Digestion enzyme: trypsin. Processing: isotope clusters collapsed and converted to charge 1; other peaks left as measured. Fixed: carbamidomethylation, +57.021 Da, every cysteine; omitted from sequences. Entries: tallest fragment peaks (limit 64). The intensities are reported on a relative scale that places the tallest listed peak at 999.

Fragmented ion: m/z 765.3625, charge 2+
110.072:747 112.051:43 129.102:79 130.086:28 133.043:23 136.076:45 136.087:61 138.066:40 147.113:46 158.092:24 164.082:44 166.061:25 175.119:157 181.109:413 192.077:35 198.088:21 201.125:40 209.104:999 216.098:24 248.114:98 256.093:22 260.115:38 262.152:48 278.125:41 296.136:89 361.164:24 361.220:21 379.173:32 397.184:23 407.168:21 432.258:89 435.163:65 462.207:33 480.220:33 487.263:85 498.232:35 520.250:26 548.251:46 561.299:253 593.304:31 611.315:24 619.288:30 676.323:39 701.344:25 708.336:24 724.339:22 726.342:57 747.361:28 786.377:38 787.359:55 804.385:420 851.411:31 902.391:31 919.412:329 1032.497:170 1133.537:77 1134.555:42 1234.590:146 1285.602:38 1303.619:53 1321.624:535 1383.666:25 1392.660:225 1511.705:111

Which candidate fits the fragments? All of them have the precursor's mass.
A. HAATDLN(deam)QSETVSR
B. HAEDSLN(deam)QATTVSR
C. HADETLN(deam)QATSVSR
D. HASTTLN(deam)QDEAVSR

Result: D, HASTTLN(deam)QDEAVSR.

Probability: 99%
Fragment matches:
ion	m/z
H immonium	110.072
y1-NH3	158.092
y1	175.119
a2	181.109
b2	209.104
y2	262.152
b3-H2O	278.125
b3	296.136
y3	361.220
b4-H2O	379.173
b4	397.184
y4	432.258
b5-H2O	480.220
b5	498.232
y5	561.299
b6-H2O	593.304
b6	611.315
y6	676.323
b7-H2O	708.336
b7	726.342
y7-H2O	786.377
y7-NH3	787.359
y7	804.385
y8-NH3	902.391
y8	919.412
y9	1032.497
y10	1133.537
y11	1234.590
y12-H2O	1303.619
y12	1321.624
y13	1392.660